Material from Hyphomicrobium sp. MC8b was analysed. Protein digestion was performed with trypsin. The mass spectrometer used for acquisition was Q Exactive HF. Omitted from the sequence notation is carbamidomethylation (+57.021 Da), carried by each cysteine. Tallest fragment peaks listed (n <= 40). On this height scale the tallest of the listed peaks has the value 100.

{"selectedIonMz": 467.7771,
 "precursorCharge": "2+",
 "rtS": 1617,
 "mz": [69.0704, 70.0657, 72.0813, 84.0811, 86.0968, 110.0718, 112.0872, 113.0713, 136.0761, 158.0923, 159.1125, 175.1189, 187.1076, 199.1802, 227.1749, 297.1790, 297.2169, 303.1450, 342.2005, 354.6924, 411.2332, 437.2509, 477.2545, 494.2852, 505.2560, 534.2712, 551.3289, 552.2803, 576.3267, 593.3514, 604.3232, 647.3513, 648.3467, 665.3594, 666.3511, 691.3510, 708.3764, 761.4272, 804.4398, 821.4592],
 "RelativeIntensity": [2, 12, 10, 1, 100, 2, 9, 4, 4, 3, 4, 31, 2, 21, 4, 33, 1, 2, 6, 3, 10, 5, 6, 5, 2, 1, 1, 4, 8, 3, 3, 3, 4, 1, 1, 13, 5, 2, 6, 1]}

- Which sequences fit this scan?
  ILDVYRR
ID confidence: 99%

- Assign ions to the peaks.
  86.0968 Imm-L/I
297.1790 y4^2
175.1189 y1
199.1802 a2
691.3510 y5-NH3
411.2332 y6^2
72.0813 Imm-V
112.0872 Imm-R-NH3
576.3267 y4-NH3
477.2545 y3-NH3
342.2005 b3
804.4398 y6-NH3
708.3764 y5
494.2852 y3
136.0761 Imm-Y
227.1749 b2
354.6924 y5^2
593.3514 y4
158.0923 y1-NH3
821.4592 y6

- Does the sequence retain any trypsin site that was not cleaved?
  The chain stayed uncut after R6, which makes 1.

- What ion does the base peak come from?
  mz=86.0968; ion=Imm-L/I; description=the immonium ion of leucine or isoleucine